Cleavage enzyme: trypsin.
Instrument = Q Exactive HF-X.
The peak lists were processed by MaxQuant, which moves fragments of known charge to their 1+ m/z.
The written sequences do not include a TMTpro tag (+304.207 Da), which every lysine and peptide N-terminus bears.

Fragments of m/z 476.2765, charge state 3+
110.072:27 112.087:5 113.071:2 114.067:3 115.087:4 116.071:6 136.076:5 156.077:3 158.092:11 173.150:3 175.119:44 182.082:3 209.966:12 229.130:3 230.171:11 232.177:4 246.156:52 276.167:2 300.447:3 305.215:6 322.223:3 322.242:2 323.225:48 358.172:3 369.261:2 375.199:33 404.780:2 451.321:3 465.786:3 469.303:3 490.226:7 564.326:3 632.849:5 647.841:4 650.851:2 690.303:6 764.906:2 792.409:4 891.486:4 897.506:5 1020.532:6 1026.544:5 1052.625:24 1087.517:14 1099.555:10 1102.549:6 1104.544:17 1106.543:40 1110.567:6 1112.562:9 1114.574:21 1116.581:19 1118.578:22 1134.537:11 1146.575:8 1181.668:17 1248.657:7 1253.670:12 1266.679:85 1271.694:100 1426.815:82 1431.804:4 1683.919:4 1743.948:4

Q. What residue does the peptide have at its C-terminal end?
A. Arginine, i.e. R.

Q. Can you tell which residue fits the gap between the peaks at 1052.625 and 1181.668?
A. The two peaks differ by 129.043; this matches glutamate (E), residue mass 129.043.

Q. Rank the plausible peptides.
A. KAEDEAR
Assignment confidence: 0.99

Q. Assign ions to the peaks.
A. 112.087 R-NH3 immonium; 158.092 y1-NH3; 175.119 y1; 229.130 y2-NH3; 246.156 y2; 305.215 cleaved tag; 358.172 y3-NH3; 369.261 b1++; 375.199 y3; 404.780 b2++; 469.303 b3++; 490.226 y4; 690.303 y6; 1052.625 b4; 1181.668 b5; 1426.815 parent

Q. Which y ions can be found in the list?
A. y1, y2, y3, y4 and y6.

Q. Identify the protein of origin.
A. Troponin T, cardiac muscle (TNNT2, P45379), residues 177 to 183.

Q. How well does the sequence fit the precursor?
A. The m/z calculates to 476.2764, so the error is +0.3 ppm.

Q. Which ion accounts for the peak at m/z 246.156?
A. The peak at m/z 246.156 comes from y2, that is, the last 2 residues (AR), charge 1+.